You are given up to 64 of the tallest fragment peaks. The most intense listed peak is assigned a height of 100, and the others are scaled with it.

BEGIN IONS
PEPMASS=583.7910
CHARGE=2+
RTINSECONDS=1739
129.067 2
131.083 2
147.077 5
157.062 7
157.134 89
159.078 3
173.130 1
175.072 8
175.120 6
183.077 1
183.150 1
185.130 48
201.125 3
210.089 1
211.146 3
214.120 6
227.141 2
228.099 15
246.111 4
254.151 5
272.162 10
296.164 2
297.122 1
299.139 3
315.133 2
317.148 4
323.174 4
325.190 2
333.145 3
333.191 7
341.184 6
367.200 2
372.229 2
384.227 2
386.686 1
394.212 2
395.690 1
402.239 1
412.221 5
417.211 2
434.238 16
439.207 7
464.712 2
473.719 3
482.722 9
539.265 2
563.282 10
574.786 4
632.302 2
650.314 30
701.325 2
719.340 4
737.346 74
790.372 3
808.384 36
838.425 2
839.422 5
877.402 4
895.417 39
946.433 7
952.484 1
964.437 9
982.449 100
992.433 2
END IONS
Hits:
1) ALSSASSETGTR: 99%
Elemental formula: C45H79N15O21
Calculated mass: 1165.5575 Da
Mass error: +8.5 ppm
Explained intensity: 89%
Bonds covered: 9 of 11
Protein: Scaffold attachment factor B1 (SAFB, Q15424)
Observed mass: 1165.567 Da
Matched peaks: 175.12 y1 | 333.19 y3 | 434.24 y4 | 563.28 y5 | 650.31 y6 | 737.35 y7 | 808.38 y8 | 895.42 y9 | 982.45 y10 | 185.13 b2 | 272.16 b3 | 417.21 y4-NH3 | 632.30 y6-H2O | 317.15 y6-NH3 2+ | 719.34 y7-H2O | 790.37 y8-H2O | 395.69 y8-H2O 2+ | 877.40 y9-H2O | 439.21 y9-H2O 2+ | 964.44 y10-H2O | 482.72 y10-H2O 2+ | 539.27 y11-H2O 2+ | 254.15 b3-H2O | 341.18 b4-H2O | 412.22 b5-H2O | 157.13 a2 | 574.79 precursor-H2O 2+ | 131.08 int(SA-CO) | 147.08 int(SS-CO) | 157.06 int(SS-H2O) | 159.08 int(SA) | 173.13 int(LS-CO) | 175.07 int(SS) | 201.13 int(LS) | 228.10 int(SSA-H2O) | 246.11 int(SSA)

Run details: Species sampled: Homo sapiens. Conditions of this sample: method: Q Exactive, LC-MS/MS. Peptides were fragmented with HCD.